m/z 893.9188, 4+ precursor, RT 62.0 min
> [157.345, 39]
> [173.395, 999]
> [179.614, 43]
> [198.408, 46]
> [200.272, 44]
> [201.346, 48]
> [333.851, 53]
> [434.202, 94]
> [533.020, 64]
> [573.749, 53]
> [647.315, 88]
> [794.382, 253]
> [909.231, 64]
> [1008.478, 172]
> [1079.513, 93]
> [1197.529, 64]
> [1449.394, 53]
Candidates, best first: {"AASEVALEGMGTTLTMALVDANESMADVFNVGDSR": "tentative"}
Labelled peaks:
794.38 y7
1008.48 y9
434.20 y4
1079.51 y10
647.32 y6

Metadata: The biological material was derived from Ferrimicrobium acidiphilum DSM 19497. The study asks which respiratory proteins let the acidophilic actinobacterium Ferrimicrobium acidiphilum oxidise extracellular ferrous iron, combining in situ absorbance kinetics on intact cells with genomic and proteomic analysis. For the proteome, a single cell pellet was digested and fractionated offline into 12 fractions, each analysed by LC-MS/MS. Sample details: run type: fraction series; strain: DSM 19497; material: cells; fraction: basic reverse phase fraction 02. The proteins were cleaved with trypsin. Recorded with HCD fragmentation (instrument: Orbitrap Fusion).